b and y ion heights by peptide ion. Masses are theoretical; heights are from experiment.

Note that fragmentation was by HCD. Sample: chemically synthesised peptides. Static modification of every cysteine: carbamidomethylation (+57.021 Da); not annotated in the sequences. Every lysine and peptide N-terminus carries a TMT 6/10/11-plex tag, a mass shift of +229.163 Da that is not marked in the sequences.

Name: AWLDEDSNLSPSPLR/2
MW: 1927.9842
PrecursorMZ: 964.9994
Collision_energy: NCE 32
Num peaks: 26
175.119 30 y1
288.203 1 y2
301.207 100 b1
385.256 13 y3
472.288 3 y4
487.287 61 b2
569.341 27 y5
600.371 31 b3
656.373 19 y6
715.398 70 b4
769.457 8 y7
844.440 13 b5
883.500 5 y8
959.467 43 b6
970.532 61 y9
1046.499 5 b7
1085.559 12 y10
1160.542 13 b8
1214.601 32 y11
1273.626 11 b9
1329.628 21 y12
1360.658 14 b10
1442.712 16 y13
1544.743 3 b12
1628.792 17 y14
1754.880 4 b14

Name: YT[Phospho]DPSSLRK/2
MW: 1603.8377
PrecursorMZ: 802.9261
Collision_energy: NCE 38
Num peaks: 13
376.276 18 y1
393.234 14 b1
410.266 2 y5 2+
458.793 100 y6 2+
516.306 3 y7 2+
532.377 2 y2
574.248 1 b2
645.461 2 y3
689.274 10 b3
732.493 1 y4
819.525 1 y5
916.578 88 y6
1031.605 5 y7

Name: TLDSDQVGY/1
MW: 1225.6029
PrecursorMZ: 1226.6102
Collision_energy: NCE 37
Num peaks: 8
331.218 33 b1
444.302 15 b2
559.329 69 b3
646.361 10 b4
761.388 100 b5
889.446 38 b6
988.515 6 b7
1045.536 3 b8

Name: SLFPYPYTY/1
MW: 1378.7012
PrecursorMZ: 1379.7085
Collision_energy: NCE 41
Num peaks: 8
182.081 3 y1
283.129 6 y2
317.202 100 b1
430.286 82 b2
543.245 2 y4
577.355 43 b3
674.407 3 b4
837.471 2 b5

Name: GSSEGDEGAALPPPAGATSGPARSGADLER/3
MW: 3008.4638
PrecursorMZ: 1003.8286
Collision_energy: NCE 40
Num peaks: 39
175.119 50 y1
287.192 9 b1
304.162 3 y2
374.224 9 b2
417.246 59 y3
461.256 8 b3
532.273 4 y4
564.791 4 y11 2+
590.298 23 b4
603.310 2 y5
608.307 3 y12 2+
647.320 13 b5
658.831 2 y13 2+
660.331 6 y6
722.861 4 y15 2+
747.363 9 y7
762.347 62 b6
806.906 11 y17 2+
855.432 32 y18 2+
891.389 21 b7
903.958 69 y19 2+
948.411 40 b8
960.500 7 y20 2+
996.019 4 y21 2+
1019.448 69 b9
1031.537 2 y22 2+
1060.048 7 y23 2+
1090.485 100 b10
1124.569 16 y24 2+
1128.576 2 y11
1175.577 12 b24 2+
1203.569 35 b11
1210.594 6 y26 2+
1297.120 4 b27 2+
1300.622 2 b12
1418.183 2 b29 2+
1612.804 3 y17
1693.823 4 b17
1806.909 2 y19

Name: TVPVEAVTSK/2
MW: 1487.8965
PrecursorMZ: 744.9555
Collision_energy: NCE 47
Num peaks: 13
331.218 100 b1
376.276 14 y1
430.286 30 b2
463.308 12 y2
527.339 2 b3
564.355 12 y3
626.407 3 b4
663.424 4 y4
734.461 3 y5
755.450 5 b5
826.487 3 b6
863.504 2 y6
1059.625 3 y8